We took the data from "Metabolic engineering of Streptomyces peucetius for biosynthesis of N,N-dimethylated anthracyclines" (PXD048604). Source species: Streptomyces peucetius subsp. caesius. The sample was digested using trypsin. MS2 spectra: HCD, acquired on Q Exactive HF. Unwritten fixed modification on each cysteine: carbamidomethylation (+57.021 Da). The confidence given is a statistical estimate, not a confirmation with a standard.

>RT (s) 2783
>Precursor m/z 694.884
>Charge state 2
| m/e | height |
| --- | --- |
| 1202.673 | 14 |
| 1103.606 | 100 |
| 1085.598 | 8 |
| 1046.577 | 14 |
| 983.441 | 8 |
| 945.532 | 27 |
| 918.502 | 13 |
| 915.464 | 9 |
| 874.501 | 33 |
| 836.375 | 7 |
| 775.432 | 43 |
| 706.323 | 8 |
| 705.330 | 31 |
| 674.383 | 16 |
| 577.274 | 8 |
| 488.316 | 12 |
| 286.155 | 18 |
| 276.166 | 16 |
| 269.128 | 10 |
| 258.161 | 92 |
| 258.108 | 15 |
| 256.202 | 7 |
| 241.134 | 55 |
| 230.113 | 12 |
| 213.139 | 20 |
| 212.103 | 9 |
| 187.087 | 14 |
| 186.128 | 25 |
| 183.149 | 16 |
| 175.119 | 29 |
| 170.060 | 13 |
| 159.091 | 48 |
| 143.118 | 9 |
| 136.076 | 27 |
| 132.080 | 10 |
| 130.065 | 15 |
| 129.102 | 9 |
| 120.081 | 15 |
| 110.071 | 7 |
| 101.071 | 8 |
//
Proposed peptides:
1. WVGTAVTGEVTLR [0.99]
Calculated monoisotopic mass: 1387.7460 Da; Share of listed intensity explained: 56%; Cleavages seen: 9 of 12; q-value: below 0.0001; Source protein: Argininosuccinate synthase (argG, A0ABY6IEV7); Protein's organism: Streptomyces peucetius; Neutral mass: 1387.753 Da; Order not shown by the fragments: G8-E9, V10-L12
Peak identities:
* 159.091 = W immonium
* 175.119 = y1
* 212.103 = int(GTA-H2O)
* 230.113 = int(GTA)
* 258.161 = a2
* 286.155 = b2
* 488.316 = y4
* 674.383 = y6
* 775.432 = y7
* 874.501 = y8
* 945.532 = y9
* 1046.577 = y10
* 1085.598 = y11-H2O
* 1103.606 = y11
* 1202.673 = y12